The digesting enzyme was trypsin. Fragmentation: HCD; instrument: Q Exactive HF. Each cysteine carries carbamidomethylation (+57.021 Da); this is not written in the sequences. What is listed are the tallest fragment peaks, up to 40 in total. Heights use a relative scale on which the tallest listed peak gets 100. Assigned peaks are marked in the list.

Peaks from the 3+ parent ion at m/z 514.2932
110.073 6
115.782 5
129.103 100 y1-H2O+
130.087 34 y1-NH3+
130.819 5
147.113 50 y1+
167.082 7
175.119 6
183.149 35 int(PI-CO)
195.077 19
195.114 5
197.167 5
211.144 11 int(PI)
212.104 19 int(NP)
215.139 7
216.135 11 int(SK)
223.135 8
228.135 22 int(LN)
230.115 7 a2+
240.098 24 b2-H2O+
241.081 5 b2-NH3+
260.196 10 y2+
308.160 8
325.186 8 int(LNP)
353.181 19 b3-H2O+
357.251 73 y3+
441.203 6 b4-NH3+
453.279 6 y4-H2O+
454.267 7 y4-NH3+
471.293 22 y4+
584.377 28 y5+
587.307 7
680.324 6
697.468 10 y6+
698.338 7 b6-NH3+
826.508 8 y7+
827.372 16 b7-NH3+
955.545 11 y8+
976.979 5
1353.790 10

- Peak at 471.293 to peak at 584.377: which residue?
  The interval measures 113.084 and matches leucine or isoleucine (L/I), residue mass 113.084.

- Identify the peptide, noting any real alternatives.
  {"QEISKEELLNPIK": 0.99}

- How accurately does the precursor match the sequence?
  The m/z calculates to 514.2909, so the error is +4.5 ppm.

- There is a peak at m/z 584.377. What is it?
  The peak at m/z 584.377 comes from y5+, that is, the last 5 residues (LNPIK), charge 1+.

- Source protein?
  Inorganic pyrophosphatase (SMACR_00229, A0A8S9A903), residues 149 to 161.

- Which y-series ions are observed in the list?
  y1, y2, y3, y4, y5, y6, y7 and y8.